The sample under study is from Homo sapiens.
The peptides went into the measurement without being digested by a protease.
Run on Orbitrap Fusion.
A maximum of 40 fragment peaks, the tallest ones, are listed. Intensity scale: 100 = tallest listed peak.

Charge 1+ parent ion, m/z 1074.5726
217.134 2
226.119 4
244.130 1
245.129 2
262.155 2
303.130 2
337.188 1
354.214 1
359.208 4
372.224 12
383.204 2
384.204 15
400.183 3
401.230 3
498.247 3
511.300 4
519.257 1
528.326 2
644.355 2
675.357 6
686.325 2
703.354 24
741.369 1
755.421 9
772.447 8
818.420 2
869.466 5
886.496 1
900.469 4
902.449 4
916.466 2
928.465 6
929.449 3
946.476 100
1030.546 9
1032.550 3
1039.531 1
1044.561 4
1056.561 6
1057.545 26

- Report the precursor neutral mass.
  It comes to 1073.565 Da, via (m/z − 1.00728) × 1.

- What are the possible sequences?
  STNPFRPQK (confidence 99%)

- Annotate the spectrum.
  * 303.130 = b(3)
* 354.214 = y(3)-18
* 372.224 = y(3)
* 400.183 = b(4)
* 401.230 = int(PFR)
* 511.300 = y(4)-17
* 528.326 = y(4)
* 675.357 = a(6)
* 686.325 = b(6)-17
* 703.354 = b(6)
* 755.421 = y(6)-17
* 772.447 = y(6)
* 869.466 = y(7)-17
* 886.496 = y(7)
* 900.469 = a(8)
* 928.465 = b(8)
* 1056.561 = parent-18
* 1057.545 = parent-17

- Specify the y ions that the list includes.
  y3, y4, y6 and y7.

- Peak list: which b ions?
  b3, b4, b6 and b8.

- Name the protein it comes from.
  Guanine nucleotide-binding protein G(I)/G(S)/G(O) subunit gamma-5B (GNG5B, A0A804HLA8), residues 55 to 63; the same sequence is also encoded elsewhere (other genes: 1).